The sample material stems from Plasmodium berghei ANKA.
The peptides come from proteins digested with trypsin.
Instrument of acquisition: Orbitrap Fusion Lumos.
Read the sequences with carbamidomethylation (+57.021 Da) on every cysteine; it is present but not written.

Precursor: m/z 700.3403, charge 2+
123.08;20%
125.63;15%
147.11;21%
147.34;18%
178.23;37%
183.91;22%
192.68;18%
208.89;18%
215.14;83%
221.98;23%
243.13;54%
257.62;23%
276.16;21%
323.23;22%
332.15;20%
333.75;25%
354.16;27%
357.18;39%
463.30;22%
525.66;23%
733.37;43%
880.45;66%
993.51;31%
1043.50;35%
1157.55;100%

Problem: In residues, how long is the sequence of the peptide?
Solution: Residues: 11.

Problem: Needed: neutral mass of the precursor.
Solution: A neutral mass of 1398.666 Da follows from (m/z − 1.00728) × 2.

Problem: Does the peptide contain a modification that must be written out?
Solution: Nope.

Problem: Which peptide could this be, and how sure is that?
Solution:
  IENYFENTIEK | 99%

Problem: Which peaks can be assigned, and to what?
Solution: 147.11 = y1 +K, 276.16 = y2 +E, 733.37 = y6, 880.45 = y7 +F, 1043.50 = y8 +Y, 1157.55 = y9 +N, 243.13 = b2 +IE, 357.18 = b3 +N, 215.14 = a2

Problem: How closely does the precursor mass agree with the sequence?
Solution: The calculated m/z comes out at 700.3406, for an error of -0.5 ppm.

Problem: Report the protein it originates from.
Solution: Dynein heavy chain, putative (PBANKA_0507300, A0A509AIQ6), residues 1029 to 1039.

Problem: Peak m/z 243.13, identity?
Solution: m/z 243.13 represents b2, namely the first 2 residues (IE), charge 1+.

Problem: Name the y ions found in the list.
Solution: y1, y2, y6, y7, y8 and y9.